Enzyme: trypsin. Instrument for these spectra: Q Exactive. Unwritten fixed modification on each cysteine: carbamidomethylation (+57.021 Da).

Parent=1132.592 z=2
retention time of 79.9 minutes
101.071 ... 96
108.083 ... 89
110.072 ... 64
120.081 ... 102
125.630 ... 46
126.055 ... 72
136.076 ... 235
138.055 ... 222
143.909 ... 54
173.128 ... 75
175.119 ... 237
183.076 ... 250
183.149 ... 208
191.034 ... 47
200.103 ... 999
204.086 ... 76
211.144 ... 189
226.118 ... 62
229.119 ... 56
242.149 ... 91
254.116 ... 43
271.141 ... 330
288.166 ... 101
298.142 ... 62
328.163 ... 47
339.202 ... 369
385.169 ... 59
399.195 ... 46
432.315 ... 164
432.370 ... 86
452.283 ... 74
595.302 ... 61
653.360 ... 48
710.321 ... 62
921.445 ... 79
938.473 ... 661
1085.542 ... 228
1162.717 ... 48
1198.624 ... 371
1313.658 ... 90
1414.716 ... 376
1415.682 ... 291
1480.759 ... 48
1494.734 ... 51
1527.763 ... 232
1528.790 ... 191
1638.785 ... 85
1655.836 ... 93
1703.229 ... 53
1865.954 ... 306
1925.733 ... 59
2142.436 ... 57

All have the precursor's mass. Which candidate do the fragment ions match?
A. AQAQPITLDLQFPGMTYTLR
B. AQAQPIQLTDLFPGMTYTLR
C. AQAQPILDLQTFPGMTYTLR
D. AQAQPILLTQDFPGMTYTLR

B; AQAQPIQLTDLFPGMTYTLR.

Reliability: confident
Marked peaks: immonium Q at 101.071 | immonium F at 120.081 | immonium Y at 136.076 | y_1 at 175.119 | b_2-NH3 at 183.076 | internal PI-CO at 183.149 | b_2 at 200.103 | internal PI at 211.144 | internal QP at 226.118 | internal DL at 229.119 | internal IQ at 242.149 | b_3-NH3 at 254.116 | b_3 at 271.141 | internal QAQ at 328.163 | internal QPI at 339.202 | b_4 at 399.195 | internal PIQL at 452.283 | y_5 at 653.360 | y_8-NH3 at 921.445 | y_8 at 938.473 | y_9 at 1085.542 | y_10 at 1198.624 | y_11 at 1313.658 | y_12 at 1414.716 | b_14 at 1480.759 | y_13 at 1527.763 | y_14 at 1655.836 | y_16 at 1865.954